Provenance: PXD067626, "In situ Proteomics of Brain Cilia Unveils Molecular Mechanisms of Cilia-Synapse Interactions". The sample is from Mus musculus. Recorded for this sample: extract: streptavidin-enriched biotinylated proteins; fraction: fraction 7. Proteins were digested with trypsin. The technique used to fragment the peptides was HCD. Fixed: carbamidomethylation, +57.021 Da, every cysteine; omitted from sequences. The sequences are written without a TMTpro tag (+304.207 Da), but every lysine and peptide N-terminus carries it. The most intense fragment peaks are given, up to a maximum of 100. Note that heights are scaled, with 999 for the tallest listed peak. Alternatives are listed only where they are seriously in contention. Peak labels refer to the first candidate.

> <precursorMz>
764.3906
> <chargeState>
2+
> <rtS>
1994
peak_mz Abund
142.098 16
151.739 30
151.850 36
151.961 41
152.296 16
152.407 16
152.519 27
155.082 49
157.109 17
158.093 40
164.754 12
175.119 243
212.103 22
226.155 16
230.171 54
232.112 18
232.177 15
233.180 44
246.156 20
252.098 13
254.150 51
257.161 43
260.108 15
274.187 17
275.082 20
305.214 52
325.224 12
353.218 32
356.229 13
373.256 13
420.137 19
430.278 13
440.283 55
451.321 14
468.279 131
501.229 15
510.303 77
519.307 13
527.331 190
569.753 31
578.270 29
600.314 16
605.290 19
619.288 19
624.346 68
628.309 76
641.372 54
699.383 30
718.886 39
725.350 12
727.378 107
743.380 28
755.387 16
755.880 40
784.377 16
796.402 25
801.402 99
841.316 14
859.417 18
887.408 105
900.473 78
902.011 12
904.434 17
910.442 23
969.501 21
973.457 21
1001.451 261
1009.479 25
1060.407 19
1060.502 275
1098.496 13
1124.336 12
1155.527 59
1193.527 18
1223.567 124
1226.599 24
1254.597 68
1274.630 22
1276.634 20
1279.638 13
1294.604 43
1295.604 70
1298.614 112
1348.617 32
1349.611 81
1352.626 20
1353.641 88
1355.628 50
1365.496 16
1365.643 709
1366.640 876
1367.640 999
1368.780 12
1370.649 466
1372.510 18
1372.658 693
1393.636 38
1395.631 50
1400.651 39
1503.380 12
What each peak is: 175.119: y1+, 274.187: y2+, 373.256: y3+, 430.278: y4+, 527.331: y5+, 641.372: y6+, 801.402: y7+, 900.473: y8+, 1060.502: y9+, 468.279: b1+, 628.309: b2+, 727.378: b3+, 887.408: b4+, 1001.451: b5+, 1098.496: b6+, 1155.527: b7+, 1254.597: b8+, 157.109: y1-H2O+, 158.093: y1-NH3+, 257.161: y2-NH3+, 356.229: y3-NH3+, 510.303: y5-NH3+, 624.346: y6-NH3+, 784.377: y7-NH3+, 440.283: a1+, 600.314: a2+, 699.383: a3+, 859.417: a4+, 973.457: a5+, 1226.599: a8+, 755.387: precursor-H2O++, 755.880: precursor-NH3++, 254.150: internal PGV, 353.218: internal PGVV, 420.137: internal CVC, 305.214: whole tag
Interpretation: YCVCNPGVVR - confident
Chemical formula: C59[13C]7H107N17[15N]2O18S2
Monoisotopic mass: 1526.7658 Da
Matched intensity: 31%
Bond coverage: 9 of 9
Source protein: IQ motif and SEC7 domain-containing protein 1 (Iqsec1, Q8R0S2)
Protein's organism: Mus musculus
Residues whose order the peaks leave open: none